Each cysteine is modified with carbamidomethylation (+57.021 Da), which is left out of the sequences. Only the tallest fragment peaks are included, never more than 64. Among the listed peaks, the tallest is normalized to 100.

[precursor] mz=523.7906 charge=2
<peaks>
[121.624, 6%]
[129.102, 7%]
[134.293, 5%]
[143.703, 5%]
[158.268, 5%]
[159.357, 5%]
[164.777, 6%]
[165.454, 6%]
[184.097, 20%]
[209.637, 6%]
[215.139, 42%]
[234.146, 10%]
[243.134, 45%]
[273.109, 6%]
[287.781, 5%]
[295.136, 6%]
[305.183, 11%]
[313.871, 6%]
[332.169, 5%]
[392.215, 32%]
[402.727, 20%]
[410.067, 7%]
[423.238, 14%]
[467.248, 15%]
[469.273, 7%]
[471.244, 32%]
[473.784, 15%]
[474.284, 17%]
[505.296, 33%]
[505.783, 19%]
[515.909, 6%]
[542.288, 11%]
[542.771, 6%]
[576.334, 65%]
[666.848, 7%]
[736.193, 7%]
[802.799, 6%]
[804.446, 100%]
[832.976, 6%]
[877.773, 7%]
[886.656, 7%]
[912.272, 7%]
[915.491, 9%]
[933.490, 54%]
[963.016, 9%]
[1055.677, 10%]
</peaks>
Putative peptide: IEK[+100.0160]ALSASK
Probability: 0.99
PTMs: succinylation on K3; Chemical formula: C45H79N11O17; Intensity explained: 65%; Bond coverage: 7 of 8; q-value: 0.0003; Source protein: ATP synthase subunit 5, mitochondrial (ATP5, P09457); Organism: Saccharomyces cerevisiae; Observed mass: 1045.567 Da
Assignments: 234.146: y2, 305.183: y3, 392.215: y4, 505.296: y5, 576.334: y6, 804.446: y7, 402.727: y7^2, 933.490: y8, 467.248: y8^2, 243.134: b2, 471.244: b3, 542.288: b4, 129.102: y1-H2O, 215.139: a2

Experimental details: The biological material was derived from Saccharomyces cerevisiae. The sample: material: mitochondria (mitoplasts); genotype: wild type; extract: anti-succinyllysine enrichment. Cleaved with trypsin. Acquisition: HCD on LTQ Orbitrap Elite.